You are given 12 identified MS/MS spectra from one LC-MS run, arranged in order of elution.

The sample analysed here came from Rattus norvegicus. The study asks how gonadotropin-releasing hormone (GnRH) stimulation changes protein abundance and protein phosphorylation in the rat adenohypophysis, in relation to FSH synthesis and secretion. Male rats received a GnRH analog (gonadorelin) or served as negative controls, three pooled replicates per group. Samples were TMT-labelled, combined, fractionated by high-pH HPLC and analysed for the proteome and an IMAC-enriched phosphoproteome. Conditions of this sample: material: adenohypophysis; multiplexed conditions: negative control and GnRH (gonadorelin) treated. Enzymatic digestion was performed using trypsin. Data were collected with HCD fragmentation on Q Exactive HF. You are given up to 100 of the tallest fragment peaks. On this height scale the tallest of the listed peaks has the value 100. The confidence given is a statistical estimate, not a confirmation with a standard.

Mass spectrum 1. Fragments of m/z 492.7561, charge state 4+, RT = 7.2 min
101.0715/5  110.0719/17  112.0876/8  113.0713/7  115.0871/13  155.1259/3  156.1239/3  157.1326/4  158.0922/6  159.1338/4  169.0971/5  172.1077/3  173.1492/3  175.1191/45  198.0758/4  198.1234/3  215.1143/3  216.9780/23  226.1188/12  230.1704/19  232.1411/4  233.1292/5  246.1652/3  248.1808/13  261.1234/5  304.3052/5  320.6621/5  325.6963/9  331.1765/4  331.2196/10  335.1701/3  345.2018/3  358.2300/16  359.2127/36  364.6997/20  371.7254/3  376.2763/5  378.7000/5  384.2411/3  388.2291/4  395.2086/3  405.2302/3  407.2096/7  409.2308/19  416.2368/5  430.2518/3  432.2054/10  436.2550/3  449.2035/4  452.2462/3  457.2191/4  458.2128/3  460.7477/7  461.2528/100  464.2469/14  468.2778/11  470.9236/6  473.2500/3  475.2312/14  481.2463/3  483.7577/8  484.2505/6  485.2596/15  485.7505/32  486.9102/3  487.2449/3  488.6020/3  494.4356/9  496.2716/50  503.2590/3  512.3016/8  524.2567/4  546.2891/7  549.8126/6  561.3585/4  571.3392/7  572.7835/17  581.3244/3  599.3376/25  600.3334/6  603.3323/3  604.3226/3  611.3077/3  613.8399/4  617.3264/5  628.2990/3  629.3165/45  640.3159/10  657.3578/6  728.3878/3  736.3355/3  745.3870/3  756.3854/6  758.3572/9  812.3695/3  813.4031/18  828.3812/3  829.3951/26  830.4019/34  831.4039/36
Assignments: y1 +R at 175.1191, y3 +PH at 409.2308, y4 +H at 546.2891, y5 +A at 617.3264, y6 +Q at 745.3870, y9 2+ +SSQ at 524.2567, y10 2+ +P at 572.7835, b1 +[TMT6plex]-Q at 358.2300, b3 +PG at 512.3016, b4 +S at 599.3376, y1-NH3 at 158.0922, y11-NH3 2+ at 628.2990, b4-H2O at 581.3244, a4 at 571.3392, imm(Q) at 101.0715, imm(H) at 110.0719, imm(R-NH3) at 112.0876, whole tag at 230.1704
Candidate: [TMT6plex]-QPGSPQPSSQQAHPHR
Confidence: firm, 99%
Modifications: a TMT 6/10/11-plex tag on the N-terminus
Protein: dolichyl-phosphate-mannose--protein mannosyltransferase (Tmtc1, A0ABK0LJ67)
Species: Rattus norvegicus
Order not shown by the fragments: P2-G3, P5-Q6, S8-Q10, P14-H15

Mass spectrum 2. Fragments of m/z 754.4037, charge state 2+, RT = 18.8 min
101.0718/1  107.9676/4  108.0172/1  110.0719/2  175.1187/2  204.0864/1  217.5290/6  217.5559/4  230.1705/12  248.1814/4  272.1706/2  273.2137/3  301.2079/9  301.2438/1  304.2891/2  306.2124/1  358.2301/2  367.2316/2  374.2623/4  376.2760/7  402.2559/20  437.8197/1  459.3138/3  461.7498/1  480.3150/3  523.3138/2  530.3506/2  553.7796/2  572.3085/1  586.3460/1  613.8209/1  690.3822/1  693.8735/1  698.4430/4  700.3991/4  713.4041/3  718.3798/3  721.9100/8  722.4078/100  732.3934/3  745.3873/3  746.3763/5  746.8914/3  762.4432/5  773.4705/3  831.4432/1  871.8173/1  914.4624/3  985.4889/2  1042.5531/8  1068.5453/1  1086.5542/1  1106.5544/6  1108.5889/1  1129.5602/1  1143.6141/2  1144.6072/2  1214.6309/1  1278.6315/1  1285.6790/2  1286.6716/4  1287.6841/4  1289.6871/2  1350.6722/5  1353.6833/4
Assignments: y1 +K[TMT6plex] at 376.2760, y2 +M[Oxidation] at 523.3138, y5 +PAA at 762.4432, y8 +PSC[Carbamidomethyl] at 1106.5544, y8 2+ at 553.7796, b1 +[TMT6plex]-A at 301.2079, b2 +T at 402.2559, b4 +PS at 586.3460, b5 +C[Carbamidomethyl] at 746.3763, b7 +PA at 914.4624, b8 +A at 985.4889, y2-CH4SO at 459.3138, y3-CH4SO at 530.3506, y5-CH4SO at 698.4430, y8-CH4SO at 1042.5531, a1 at 273.2137, a2 at 374.2623, a5 at 718.3798, p-CH4SO 2+ at 722.4078, p-H2O 2+ at 745.3873, whole tag at 230.1705
Candidate: [TMT6plex]-ATPSC[Carbamidomethyl]PAAM[Oxidation]K[TMT6plex]
Confidence: firm, 99%
Modifications: a TMT 6/10/11-plex tag on the N-terminus, carbamidomethylation on C5, oxidation on M9 and a TMT 6/10/11-plex tag on K10
Protein: Transmembrane protein 214 (Tmem214, A1L1L2)
Species: Rattus norvegicus
Order not shown by the fragments: P3-S4, P6-A7

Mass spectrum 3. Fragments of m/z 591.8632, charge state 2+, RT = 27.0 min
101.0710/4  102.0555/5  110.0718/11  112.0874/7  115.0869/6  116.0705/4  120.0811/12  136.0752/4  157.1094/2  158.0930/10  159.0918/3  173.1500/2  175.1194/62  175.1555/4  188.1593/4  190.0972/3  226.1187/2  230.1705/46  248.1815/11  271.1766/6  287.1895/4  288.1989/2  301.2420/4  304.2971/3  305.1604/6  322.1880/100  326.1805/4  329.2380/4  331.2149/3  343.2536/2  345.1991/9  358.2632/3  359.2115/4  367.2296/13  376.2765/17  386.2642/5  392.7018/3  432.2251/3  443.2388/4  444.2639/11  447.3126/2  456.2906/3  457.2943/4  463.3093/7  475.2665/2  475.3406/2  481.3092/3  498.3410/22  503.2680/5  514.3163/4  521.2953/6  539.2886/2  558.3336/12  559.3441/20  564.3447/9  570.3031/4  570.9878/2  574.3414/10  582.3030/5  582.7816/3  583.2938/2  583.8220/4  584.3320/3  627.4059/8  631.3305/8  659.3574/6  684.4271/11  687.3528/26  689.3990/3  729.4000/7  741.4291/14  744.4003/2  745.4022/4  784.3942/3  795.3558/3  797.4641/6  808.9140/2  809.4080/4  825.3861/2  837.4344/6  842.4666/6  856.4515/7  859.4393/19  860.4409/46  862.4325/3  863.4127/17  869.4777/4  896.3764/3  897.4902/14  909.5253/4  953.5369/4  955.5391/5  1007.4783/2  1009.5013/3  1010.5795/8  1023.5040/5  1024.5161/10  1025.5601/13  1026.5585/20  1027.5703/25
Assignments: y1 +R at 175.1194, y8 at 797.4641, b1 +[TMT6plex]-G at 287.1895, b2 +V at 386.2642, b3 +A at 457.2943, b4 +G at 514.3163, b5 +L at 627.4059, b6 +G at 684.4271, b8 +PQ at 909.5253, y1-H2O at 157.1094, y1-NH3 at 158.0930, y5-NH3 at 539.2886, a2 at 358.2632, imm(Q) at 101.0710, imm(R-NH3) at 112.0874, whole tag at 230.1705
Candidate: [TMT6plex]-GVAGLGPQVR
Confidence: good, 90%
Modifications: a TMT 6/10/11-plex tag on the N-terminus
Protein: TSPY-like 1 (Tspyl1, Q642B1)
Species: Rattus norvegicus
Order not shown by the fragments: P7-Q8

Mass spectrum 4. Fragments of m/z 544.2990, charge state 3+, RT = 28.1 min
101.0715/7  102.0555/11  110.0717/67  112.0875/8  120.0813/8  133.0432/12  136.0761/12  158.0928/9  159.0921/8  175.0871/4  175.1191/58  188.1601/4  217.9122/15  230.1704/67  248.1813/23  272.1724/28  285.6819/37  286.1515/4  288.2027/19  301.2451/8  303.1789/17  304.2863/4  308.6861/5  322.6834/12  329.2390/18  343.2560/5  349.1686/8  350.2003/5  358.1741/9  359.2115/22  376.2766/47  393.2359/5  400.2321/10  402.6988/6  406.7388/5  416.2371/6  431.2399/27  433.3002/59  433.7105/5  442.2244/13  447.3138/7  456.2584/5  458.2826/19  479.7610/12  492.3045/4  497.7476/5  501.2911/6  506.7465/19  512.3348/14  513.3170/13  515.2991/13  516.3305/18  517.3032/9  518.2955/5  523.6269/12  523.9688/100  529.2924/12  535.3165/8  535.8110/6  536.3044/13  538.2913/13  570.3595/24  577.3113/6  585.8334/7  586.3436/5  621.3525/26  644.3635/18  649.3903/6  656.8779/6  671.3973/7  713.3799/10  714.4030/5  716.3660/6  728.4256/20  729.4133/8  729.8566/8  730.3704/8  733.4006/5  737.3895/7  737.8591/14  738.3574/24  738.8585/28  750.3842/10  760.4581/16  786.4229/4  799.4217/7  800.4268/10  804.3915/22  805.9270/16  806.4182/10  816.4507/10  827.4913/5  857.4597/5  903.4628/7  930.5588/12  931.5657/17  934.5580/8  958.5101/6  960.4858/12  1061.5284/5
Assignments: y1 +K[TMT6plex] at 376.2766, y2 +G at 433.3002, y3 +H at 570.3595, y3 2+ at 285.6819, y4 +T at 671.3973, y5 +G at 728.4256, y6 +V at 827.4913, b1 +[TMT6plex]-E at 359.2115, b2 +V at 458.2826, b3 +W at 644.3635, b4 +C[Carbamidomethyl] at 804.3915, b5 +V at 903.4628, b6 +G at 960.4858, b7 +T at 1061.5284, p-H2O 3+ at 538.2913, imm(E) at 102.0555, imm(H) at 110.0717, imm(C(cam)) at 133.0432, imm(W) at 159.0921, whole tag at 230.1704
Candidate: [TMT6plex]-EVWC[Carbamidomethyl]VGTHGK[TMT6plex]
Confidence: firm, 99%
Modifications: a TMT 6/10/11-plex tag on the N-terminus, carbamidomethylation on C4 and a TMT 6/10/11-plex tag on K10
Protein: Tripartite motif-containing 41 (Trim41, F1LMK2)
Species: Rattus norvegicus
Order not shown by the fragments: none

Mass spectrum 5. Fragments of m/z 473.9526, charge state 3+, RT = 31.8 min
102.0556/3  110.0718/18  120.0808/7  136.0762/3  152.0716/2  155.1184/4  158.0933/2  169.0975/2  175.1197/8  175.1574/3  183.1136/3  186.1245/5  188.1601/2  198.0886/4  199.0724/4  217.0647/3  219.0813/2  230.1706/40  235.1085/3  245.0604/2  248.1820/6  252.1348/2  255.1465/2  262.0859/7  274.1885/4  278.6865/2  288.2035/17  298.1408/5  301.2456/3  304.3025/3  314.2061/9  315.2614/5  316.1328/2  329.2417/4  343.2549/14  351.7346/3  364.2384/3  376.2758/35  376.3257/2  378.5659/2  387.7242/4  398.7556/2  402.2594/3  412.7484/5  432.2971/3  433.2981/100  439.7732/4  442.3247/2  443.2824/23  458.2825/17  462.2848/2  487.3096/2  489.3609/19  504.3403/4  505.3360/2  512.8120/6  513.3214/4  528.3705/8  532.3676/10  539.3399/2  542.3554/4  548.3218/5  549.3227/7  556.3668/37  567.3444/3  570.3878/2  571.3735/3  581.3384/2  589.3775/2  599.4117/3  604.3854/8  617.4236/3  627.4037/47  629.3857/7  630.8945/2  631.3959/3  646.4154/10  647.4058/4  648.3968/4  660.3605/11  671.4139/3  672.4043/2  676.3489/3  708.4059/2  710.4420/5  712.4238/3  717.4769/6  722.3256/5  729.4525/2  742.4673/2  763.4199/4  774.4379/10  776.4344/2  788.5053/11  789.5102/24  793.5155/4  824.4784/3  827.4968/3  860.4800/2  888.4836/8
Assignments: y1 +K[TMT6plex] at 376.2758, y2 +G at 433.2981, y3 +V at 532.3676, y4 +N at 646.4154, b1 +[TMT6plex]-V at 329.2417, b2 +N at 443.2824, b3 +L at 556.3668, b4 +A at 627.4037, b5 +M[Oxidation] at 774.4379, b6 +N at 888.4836, y4-NH3 at 629.3857, y5-CH4SO at 729.4525, b3-NH3 at 539.3399, b5-CH4SO at 710.4420, a1 at 301.2456, a3 at 528.3705, a4 at 599.4117, int(AM[Oxidation]) at 219.0813, int(M[Oxidation]N) at 262.0859, whole tag at 230.1706
Candidate: [TMT6plex]-VNLAM[Oxidation]NVGK[TMT6plex]
Confidence: firm, 99%
Modifications: a TMT 6/10/11-plex tag on the N-terminus, oxidation on M5 and a TMT 6/10/11-plex tag on K9
Order not shown by the fragments: none

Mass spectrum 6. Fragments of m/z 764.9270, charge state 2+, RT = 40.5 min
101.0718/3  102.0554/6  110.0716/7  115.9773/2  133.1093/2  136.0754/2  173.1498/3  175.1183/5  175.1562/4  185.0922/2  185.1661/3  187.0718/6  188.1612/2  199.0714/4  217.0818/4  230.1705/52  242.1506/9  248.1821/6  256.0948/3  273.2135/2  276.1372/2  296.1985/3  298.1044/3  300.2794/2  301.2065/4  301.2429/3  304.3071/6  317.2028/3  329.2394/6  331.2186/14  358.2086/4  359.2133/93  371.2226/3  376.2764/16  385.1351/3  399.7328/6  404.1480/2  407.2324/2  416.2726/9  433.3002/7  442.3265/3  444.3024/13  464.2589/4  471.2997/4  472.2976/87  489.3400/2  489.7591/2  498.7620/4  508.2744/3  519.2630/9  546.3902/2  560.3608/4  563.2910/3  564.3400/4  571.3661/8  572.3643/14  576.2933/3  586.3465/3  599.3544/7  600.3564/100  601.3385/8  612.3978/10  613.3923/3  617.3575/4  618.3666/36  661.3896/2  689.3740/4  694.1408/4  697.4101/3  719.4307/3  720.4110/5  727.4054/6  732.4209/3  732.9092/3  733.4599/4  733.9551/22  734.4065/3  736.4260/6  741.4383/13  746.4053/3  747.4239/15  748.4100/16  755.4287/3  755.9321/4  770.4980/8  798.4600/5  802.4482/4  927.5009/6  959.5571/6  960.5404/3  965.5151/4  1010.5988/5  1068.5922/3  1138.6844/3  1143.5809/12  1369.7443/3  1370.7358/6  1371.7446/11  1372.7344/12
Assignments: y1 +K[TMT6plex] at 376.2764, y2 +G at 433.3002, y3 +M at 564.3400, y4 +Y at 727.4054, y7 +GIL at 1010.5988, b1 +[TMT6plex]-S at 317.2028, b3 +SD at 519.2630, b4 +G at 576.2933, b5 +I at 689.3740, b6 +L at 802.4482, b7 +Y at 965.5151, y2-NH3 at 416.2726, p-H2O 2+ at 755.9321, imm(Y) at 136.0754, whole tag at 230.1705
Candidate: [TMT6plex]-SSDGILYMGK[TMT6plex]
Confidence: good, 90%
Modifications: a TMT 6/10/11-plex tag on the N-terminus and a TMT 6/10/11-plex tag on K10
Protein: Serine/threonine-protein kinase/endoribonuclease IRE1 (Ern1, A0A0G2K2H4)
Species: Rattus norvegicus
Order not shown by the fragments: S2-D3

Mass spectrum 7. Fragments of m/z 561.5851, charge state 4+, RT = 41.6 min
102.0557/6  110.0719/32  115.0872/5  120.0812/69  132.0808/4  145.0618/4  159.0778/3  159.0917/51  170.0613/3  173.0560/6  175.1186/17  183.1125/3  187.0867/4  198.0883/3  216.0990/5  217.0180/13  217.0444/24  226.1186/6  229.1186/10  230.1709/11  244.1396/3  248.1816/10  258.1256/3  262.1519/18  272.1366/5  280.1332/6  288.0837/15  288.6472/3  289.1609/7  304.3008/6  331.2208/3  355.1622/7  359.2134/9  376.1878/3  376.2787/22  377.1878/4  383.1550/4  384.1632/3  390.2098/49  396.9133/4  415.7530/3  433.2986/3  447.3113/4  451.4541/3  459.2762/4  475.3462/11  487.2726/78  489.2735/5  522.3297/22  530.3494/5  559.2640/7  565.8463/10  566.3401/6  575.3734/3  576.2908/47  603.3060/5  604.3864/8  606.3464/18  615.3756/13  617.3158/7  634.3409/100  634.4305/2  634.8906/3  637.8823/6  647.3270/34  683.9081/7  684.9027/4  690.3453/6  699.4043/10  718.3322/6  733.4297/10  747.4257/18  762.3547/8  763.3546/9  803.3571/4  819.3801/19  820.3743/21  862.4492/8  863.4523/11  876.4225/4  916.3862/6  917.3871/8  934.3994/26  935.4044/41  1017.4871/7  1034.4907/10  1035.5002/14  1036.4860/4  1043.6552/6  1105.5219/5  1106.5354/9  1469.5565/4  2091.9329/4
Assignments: y1 +K[TMT6plex] at 376.2787, y2 +V at 475.3462, y3 +E at 604.3864, y4 +E at 733.4297, b5 at 1043.6552, b5 2+ at 522.3297, b7 2+ +PQ at 634.8906, b8 2+ +E at 699.4043, b9-NH3 2+ at 747.4257, imm(E) at 102.0557, whole tag at 230.1709
Candidate: [TMT6plex]-DK[TMT6plex]EVIPQEIEEVK[TMT6plex]
Confidence: good, 90%
Modifications: a TMT 6/10/11-plex tag on the N-terminus, a TMT 6/10/11-plex tag on K2 and a TMT 6/10/11-plex tag on K13
Order not shown by the fragments: D1-I5, P6-Q7
Apparently also in the isolation window: [TMT6plex]-EQFLDGDAWTNR [z=3] - y1 at 175.1186, y2 at 289.1609, y3 at 390.2098, b2 at 487.2726, y4 at 576.2908, b3 at 634.3409, y5 at 647.3270, y6 at 762.3547, y7 at 819.3801, b5 at 862.4492, y8 at 934.3994

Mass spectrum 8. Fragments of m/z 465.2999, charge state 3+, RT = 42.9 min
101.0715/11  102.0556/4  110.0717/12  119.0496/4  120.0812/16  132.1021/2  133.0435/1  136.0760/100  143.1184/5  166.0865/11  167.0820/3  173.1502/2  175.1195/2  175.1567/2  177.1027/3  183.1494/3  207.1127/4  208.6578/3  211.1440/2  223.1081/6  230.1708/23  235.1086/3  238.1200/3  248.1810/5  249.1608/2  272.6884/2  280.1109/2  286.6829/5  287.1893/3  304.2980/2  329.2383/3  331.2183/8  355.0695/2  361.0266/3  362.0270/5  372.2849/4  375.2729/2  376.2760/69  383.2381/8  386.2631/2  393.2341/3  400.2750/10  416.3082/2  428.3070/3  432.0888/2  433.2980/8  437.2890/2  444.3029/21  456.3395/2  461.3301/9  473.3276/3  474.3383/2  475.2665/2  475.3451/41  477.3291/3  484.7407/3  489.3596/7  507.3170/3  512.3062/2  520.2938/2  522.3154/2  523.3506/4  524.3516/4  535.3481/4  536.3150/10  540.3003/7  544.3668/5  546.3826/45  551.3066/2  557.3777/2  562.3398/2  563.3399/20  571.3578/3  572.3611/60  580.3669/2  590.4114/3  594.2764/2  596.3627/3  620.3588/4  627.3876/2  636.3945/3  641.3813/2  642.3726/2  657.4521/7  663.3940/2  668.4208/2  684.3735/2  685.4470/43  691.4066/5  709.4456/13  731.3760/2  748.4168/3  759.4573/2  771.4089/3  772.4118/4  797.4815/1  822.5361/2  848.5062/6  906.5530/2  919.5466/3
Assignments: y1 +K[TMT6plex] at 376.2760, y2 +V at 475.3451, y3 +A at 546.3826, y4 +Y at 709.4456, y5 +L at 822.5361, b1 +[TMT6plex]-T at 331.2183, b2 +I at 444.3029, b3 +Q at 572.3611, b4 +L at 685.4470, b5 +Y at 848.5062, b6 +A at 919.5466, b4-NH3 at 668.4208, a2 at 416.3082, a3 at 544.3668, a4 at 657.4521, int(YA-CO) at 207.1127, int(YA) at 235.1086, imm(Q) at 101.0715, imm(Y) at 136.0760, whole tag at 230.1708
Candidate: [TMT6plex]-TIQLYAVK[TMT6plex]
Confidence: firm, 99%
Modifications: a TMT 6/10/11-plex tag on the N-terminus and a TMT 6/10/11-plex tag on K8
Order not shown by the fragments: none

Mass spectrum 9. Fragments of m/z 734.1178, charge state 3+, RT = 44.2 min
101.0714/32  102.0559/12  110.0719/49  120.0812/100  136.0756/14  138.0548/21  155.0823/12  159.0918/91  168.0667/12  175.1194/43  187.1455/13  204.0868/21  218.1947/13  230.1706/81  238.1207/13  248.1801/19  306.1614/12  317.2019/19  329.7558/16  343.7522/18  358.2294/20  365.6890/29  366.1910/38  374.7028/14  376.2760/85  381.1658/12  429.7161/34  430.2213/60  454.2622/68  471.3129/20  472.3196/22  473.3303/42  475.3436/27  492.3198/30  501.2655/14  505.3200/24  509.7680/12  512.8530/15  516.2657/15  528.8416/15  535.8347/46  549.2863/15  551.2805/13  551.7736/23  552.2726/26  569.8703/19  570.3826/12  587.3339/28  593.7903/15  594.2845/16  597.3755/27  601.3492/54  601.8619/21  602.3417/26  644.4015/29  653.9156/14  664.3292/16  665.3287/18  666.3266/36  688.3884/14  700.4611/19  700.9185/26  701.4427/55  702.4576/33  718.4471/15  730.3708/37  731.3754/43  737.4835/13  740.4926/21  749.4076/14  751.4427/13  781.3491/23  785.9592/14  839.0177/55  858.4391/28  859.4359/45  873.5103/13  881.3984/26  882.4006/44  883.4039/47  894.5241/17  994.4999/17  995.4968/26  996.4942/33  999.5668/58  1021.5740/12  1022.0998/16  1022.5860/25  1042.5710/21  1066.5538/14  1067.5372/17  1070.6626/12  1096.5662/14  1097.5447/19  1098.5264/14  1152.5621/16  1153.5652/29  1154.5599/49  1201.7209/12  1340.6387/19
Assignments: y1 +K[TMT6plex] at 376.2760, y2 +E at 505.3200, y5 +EFL at 894.5241, b2 2+ +[TMT6plex]-K[TMT6plex]V at 343.7522, b5 2+ +QLE at 528.8416, b6 2+ +H at 597.3755, b7 2+ +L at 653.9156, b8 2+ +E at 718.4471, y10-NH3 2+ at 749.4076, imm(Q) at 101.0714, imm(E) at 102.0559, imm(H) at 110.0719, imm(F) at 120.0812, whole tag at 230.1706
Candidate: [TMT6plex]-K[TMT6plex]VQLEHLEFLEK[TMT6plex]
Confidence: good, 90%
Modifications: a TMT 6/10/11-plex tag on the N-terminus, a TMT 6/10/11-plex tag on K1 and a TMT 6/10/11-plex tag on K12
Protein: 1-phosphatidylinositol 4,5-bisphosphate phosphodiesterase beta-4 (Plcb4, Q9QW07)
Species: Rattus norvegicus
Order not shown by the fragments: K1-V2, Q3-E5, F9-L10

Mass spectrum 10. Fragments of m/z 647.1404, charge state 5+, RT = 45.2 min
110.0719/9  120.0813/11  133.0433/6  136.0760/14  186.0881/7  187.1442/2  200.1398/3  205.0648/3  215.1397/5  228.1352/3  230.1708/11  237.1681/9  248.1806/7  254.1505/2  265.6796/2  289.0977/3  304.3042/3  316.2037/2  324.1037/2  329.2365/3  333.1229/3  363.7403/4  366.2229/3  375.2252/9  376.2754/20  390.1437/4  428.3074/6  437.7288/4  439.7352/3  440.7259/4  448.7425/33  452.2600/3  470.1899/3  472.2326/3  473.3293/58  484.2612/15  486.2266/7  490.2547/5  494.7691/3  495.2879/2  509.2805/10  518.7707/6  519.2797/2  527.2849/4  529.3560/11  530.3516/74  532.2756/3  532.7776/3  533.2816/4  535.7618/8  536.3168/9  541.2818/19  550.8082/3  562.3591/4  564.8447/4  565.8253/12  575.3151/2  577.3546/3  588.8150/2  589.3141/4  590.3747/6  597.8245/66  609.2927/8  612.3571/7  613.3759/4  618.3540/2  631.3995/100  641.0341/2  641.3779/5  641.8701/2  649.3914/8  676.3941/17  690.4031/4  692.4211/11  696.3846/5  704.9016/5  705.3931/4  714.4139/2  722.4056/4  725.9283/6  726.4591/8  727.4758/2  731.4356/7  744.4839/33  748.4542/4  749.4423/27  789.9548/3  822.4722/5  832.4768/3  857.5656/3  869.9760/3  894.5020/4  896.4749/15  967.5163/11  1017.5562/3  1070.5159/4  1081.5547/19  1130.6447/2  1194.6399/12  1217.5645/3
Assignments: y1 +K[TMT6plex] at 376.2754, y2 +W at 562.3591, y4 +PY at 822.4722, y5 2+ +K[TMT6plex] at 590.3747, y7 2+ +GD at 676.3941, y8 2+ +V at 725.9283, y9 2+ +Q at 789.9548, y10 2+ +C[Carbamidomethyl] at 869.9760, b4 at 696.3846, b6 2+ +DC[Carbamidomethyl] at 486.2266, b7 +V at 1070.5159, b7 2+ at 535.7618, b8 +F at 1217.5645, b8 2+ at 609.2927, imm(H) at 110.0719, imm(F) at 120.0813, imm(C(cam)) at 133.0433, imm(Y) at 136.0760, whole tag at 230.1708
Candidate: [TMT6plex]-HVTEDC[Carbamidomethyl]VFIYC[Carbamidomethyl]QVGDK[TMT6plex]PYWK[TMT6plex]
Confidence: good, 90%
Modifications: a TMT 6/10/11-plex tag on the N-terminus, carbamidomethylation on C6, carbamidomethylation on C11, a TMT 6/10/11-plex tag on K16 and a TMT 6/10/11-plex tag on K20
Protein: Thioredoxin domain-containing protein 17 (Txndc17, B0K010)
Species: Rattus norvegicus
Order not shown by the fragments: H1-E4, D5-C6, I9-Y10, G14-D15, P17-Y18
Apparently also in the isolation window: [TMT6plex]-VVTYGM[Oxidation]ANLLTGPK[TMT6plex] [z=3] - b2 at 428.3074, y2 at 473.3293, b3 at 529.3560, y3 at 530.3516, y4 at 631.3995, b4 at 692.4211, y5 at 744.4839, b5 at 749.4423, y6 at 857.5656, b6 at 896.4749, b7 at 967.5163, b8 at 1081.5547, b9 at 1194.6399

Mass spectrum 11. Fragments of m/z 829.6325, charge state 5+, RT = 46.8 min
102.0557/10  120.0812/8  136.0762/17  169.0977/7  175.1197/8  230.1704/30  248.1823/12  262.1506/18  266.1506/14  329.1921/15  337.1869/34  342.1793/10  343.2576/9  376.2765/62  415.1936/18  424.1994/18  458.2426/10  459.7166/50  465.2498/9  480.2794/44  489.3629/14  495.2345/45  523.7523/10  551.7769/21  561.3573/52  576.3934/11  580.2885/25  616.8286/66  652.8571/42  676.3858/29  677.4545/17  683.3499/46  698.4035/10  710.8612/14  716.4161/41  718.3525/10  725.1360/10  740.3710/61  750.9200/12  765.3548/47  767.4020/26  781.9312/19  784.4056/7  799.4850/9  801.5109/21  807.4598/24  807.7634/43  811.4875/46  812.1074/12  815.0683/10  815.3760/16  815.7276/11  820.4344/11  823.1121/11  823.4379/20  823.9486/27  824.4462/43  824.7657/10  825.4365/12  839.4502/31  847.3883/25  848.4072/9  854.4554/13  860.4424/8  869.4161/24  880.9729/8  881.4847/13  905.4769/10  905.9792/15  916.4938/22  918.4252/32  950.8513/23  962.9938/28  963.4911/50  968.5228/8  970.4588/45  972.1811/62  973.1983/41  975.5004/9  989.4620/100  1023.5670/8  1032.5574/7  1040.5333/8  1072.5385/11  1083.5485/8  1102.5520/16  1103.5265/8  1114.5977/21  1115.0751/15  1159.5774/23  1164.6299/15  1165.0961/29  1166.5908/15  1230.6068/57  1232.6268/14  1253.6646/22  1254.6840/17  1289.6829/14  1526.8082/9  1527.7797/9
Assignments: y1 +R at 175.1197, y3 +GP at 329.1921, y4 +E at 458.2426, y7 +PGA at 683.3499, y7 2+ at 342.1793, y8 +G at 740.3710, y9 +E at 869.4161, y10 +T at 970.4588, y11 +L at 1083.5485, y23 2+ at 1289.6829, y27 3+ at 972.1811, b4 at 718.3525, b5 +E at 847.3883, b6 +A at 918.4252, b7 +A at 989.4620, b8 +I at 1102.5520, b9 +G at 1159.5774, b10 +A at 1230.6068, y22-NH3 2+ at 1232.6268, int(APP) at 266.1506, int(APPA) at 337.1869, imm(E) at 102.0557, whole tag at 230.1704
Candidate: [TMT6plex]-EEETEAAIGAPPAAPEGPETK[TMT6plex]PVLM[Oxidation]ALTEGPGAEGPR
Confidence: good, 90%
Modifications: a TMT 6/10/11-plex tag on the N-terminus, a TMT 6/10/11-plex tag on K21 and oxidation on M25
Order not shown by the fragments: E1-T4, P11-A14, P15-A26, P31-A33, G35-P36

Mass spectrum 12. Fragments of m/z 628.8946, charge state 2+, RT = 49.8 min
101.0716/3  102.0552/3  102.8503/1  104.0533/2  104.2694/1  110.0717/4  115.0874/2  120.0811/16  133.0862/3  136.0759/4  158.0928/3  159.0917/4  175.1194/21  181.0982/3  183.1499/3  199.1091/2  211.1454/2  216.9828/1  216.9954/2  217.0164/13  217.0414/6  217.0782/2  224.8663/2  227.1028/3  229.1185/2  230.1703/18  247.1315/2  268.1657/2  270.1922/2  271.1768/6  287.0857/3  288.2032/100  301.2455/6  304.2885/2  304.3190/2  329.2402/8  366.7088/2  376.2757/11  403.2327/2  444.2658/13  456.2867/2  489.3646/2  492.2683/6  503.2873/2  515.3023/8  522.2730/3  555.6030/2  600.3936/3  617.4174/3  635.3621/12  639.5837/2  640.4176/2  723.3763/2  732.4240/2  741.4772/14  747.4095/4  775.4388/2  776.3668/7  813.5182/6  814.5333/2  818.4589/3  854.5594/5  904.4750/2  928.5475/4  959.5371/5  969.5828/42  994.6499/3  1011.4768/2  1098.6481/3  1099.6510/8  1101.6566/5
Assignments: y1 +R at 175.1194, y2 +L at 288.2032, y3 +D at 403.2327, y7 at 813.5182, y8 +D at 928.5475, b1 +[TMT6plex]-V at 329.2402, b2 +D at 444.2658, b3 +A at 515.3023, b5 +LL at 741.4772, b6 +I at 854.5594, b7 +D at 969.5828, y1-NH3 at 158.0928, y2-H2O at 270.1922, y2-NH3 at 271.1768, a1 at 301.2455, int(ID) at 229.1185, whole tag at 230.1703
Candidate: [TMT6plex]-VDALLIDLR
Confidence: firm, 99%
Modifications: a TMT 6/10/11-plex tag on the N-terminus
Order not shown by the fragments: none